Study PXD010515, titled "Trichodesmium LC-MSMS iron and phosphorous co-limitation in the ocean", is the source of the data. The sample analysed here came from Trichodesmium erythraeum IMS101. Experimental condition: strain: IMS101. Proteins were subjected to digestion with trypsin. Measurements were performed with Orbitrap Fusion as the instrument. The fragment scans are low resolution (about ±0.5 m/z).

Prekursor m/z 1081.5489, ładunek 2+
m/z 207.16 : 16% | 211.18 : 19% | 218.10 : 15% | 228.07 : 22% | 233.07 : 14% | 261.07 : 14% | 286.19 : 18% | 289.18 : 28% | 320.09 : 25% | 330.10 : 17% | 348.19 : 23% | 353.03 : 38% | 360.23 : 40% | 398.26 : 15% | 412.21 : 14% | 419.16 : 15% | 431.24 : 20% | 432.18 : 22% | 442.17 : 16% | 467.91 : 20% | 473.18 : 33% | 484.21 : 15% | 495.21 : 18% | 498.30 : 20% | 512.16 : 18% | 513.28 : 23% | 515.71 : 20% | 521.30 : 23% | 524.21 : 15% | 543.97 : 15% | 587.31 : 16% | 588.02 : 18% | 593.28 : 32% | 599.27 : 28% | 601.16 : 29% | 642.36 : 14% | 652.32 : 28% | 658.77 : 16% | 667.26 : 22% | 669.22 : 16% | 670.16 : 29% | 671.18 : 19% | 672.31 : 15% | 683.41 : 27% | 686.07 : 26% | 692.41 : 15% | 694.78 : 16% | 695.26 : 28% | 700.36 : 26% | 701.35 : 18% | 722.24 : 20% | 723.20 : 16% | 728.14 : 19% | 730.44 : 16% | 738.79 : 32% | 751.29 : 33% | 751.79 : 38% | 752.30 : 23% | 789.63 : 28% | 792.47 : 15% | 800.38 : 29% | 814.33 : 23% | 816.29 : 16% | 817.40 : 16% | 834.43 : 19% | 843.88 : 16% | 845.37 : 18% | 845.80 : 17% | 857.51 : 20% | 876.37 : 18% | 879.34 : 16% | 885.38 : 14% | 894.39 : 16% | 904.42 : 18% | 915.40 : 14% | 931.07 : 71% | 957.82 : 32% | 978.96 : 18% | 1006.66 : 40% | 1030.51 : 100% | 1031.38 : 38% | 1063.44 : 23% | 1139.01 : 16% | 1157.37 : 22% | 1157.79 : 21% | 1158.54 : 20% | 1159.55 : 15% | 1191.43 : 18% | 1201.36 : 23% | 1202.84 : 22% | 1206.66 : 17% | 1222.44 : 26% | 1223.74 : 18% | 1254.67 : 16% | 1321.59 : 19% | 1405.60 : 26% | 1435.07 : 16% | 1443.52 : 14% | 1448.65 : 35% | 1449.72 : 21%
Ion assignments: 218.10: y2, 289.18: y3, 360.23: y4, 473.18: y5, 700.36: y7, 1157.79: y12, 857.51: y17++, 286.19: b3, 1191.43: b11, 431.24: b4-H2O, 683.41: b6 or y7-NH3
Possible identities:
1. TSPYSFQGHGESALNLLAAAK (fairly high)
Monoisotopic mass: 2161.0804 Da
Precursor mass error: +1.3 ppm
Matched intensity: 12%
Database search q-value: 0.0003
Protein match: 3-deoxy-D-arabinoheptulosonate-7-phosphate synthase (Tery_0171, Q11A11)
Protein positions: 142-162
Measured neutral mass: 2161.083 Da
Stretches of unproven order: T1-P3, S5-H9, G10-E11, S12-L14, N15-L16, A20-K21